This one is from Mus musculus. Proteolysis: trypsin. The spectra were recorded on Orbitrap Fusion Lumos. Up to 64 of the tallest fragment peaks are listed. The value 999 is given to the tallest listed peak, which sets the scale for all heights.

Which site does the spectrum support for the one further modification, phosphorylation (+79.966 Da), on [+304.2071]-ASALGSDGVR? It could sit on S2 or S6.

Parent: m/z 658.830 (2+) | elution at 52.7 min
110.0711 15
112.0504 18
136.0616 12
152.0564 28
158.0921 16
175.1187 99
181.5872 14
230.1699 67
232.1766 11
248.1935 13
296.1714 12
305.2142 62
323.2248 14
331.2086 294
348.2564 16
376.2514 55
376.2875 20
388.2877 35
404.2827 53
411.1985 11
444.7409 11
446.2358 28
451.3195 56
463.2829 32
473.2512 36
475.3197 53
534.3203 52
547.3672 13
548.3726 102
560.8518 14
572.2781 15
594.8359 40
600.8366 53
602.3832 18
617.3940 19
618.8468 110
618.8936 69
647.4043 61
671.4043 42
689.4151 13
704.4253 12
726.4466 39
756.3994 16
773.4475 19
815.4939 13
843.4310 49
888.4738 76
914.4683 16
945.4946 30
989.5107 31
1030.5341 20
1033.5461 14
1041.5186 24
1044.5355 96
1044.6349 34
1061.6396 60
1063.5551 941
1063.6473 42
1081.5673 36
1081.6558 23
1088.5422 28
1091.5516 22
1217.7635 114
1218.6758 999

Fits S6, not S2: b2 at 463.2829, b3 at 534.3203 and b4 at 647.4043. The modified residue is S6: [+304.2071]-ASALGS[+79.9663]DGVR.

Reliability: near certain, 99%
Interpreted peaks: {"y1 +R": 175.12, "y3 +GV": 331.21, "y4 +D": 446.24, "b1 +[+304.2071]-A": 376.25, "b2 +S": 463.28, "b3 +A": 534.32, "b4 +L": 647.40, "b5 +G": 704.43, "y1-NH3": 158.09, "y6-H3PO4": 572.28, "y8-H3PO4": 756.40, "y9-H3PO4": 843.43, "b6-H3PO4": 773.45, "b7-H3PO4": 888.47, "b8-H3PO4": 945.49, "a1": 348.26, "tag ion": 305.21}